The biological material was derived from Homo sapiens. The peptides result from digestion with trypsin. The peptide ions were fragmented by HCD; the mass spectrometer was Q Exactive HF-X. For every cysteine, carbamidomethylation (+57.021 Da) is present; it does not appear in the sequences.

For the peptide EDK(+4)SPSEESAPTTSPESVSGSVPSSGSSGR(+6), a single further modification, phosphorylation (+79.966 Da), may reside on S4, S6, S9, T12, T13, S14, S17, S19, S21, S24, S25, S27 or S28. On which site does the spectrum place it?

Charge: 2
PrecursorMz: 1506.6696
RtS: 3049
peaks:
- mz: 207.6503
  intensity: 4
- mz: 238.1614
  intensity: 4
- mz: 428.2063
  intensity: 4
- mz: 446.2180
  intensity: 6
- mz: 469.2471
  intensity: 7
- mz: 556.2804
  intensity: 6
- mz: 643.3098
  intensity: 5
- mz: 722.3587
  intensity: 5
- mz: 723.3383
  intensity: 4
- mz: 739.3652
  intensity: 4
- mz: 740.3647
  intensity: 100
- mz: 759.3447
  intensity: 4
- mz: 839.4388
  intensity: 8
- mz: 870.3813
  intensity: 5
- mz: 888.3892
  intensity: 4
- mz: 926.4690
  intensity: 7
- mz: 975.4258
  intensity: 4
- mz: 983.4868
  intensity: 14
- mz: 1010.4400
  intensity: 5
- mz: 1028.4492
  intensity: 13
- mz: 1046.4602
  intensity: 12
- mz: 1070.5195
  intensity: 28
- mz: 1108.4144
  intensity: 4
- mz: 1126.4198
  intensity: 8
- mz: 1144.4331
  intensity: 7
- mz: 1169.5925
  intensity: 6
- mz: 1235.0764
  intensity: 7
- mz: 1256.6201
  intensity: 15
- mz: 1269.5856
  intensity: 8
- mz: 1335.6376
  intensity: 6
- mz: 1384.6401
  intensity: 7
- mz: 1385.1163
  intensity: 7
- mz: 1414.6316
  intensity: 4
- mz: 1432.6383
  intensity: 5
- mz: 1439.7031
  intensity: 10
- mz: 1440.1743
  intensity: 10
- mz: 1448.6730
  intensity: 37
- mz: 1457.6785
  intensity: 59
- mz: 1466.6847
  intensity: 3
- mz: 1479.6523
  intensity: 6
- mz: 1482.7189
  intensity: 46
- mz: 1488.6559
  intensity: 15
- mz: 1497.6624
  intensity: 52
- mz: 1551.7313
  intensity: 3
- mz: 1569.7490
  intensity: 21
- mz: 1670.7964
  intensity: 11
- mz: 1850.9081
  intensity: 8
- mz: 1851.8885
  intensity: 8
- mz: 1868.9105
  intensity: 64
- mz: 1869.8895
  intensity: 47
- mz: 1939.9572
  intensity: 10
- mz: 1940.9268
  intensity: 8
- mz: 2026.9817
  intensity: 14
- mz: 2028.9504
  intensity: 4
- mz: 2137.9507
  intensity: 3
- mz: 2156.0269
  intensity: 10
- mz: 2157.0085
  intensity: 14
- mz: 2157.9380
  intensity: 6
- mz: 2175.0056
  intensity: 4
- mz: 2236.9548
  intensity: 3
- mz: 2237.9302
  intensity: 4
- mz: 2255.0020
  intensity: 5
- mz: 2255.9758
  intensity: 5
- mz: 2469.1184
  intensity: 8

The modification is on S4: EDK(+4)S(ph)PSEESAPTTSPESVSGSVPSSGSSGR(+6). Supporting ion data: y26²⁺ at 1235.0764 and y26 at 2469.1184. Fit: S4, not S6. Fits S4, not S9: y22 at 2026.9817, y23 at 2156.0269 and y26 at 2469.1184. What is seen for y20 at 1868.9105, y21 at 1939.9572 and y22 at 2026.9817 fits S4 and does not fit T12.

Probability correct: 98%
Fragment assignments: 238.1614 y2 | 446.2180 b4-H3PO4 | 469.2471 y5 | 556.2804 y6 | 643.3098 y7 | 722.3587 y8-H2O | 723.3383 y8-NH3 | 740.3647 y8 | 759.3447 b7-H3PO4 | 839.4388 y9 | 888.3892 b8-H3PO4 | 926.4690 y10 | 975.4258 b9-H3PO4 | 983.4868 y11 | 1046.4602 b10-H3PO4 | 1070.5195 y12 | 1126.4198 b10-H2O | 1144.4331 b10 | 1169.5925 y13 | 1235.0764 y26²⁺ | 1256.6201 y14 | 1269.5856 y27-H3PO4²⁺ | 1335.6376 y28-H3PO4²⁺ | 1384.6401 y28²⁺ | 1432.6383 b14-H3PO4 | 1457.6785 precursor-H3PO4²⁺ | 1482.7189 y16 | 1497.6624 precursor-H2O²⁺ | 1551.7313 y17-H2O | 1569.7490 y17 | 1670.7964 y18 | 1850.9081 y20-H2O | 1851.8885 y20-NH3 | 1868.9105 y20 | 1939.9572 y21 | 2026.9817 y22 | 2156.0269 y23 | 2175.0056 b22-H3PO4 | 2469.1184 y26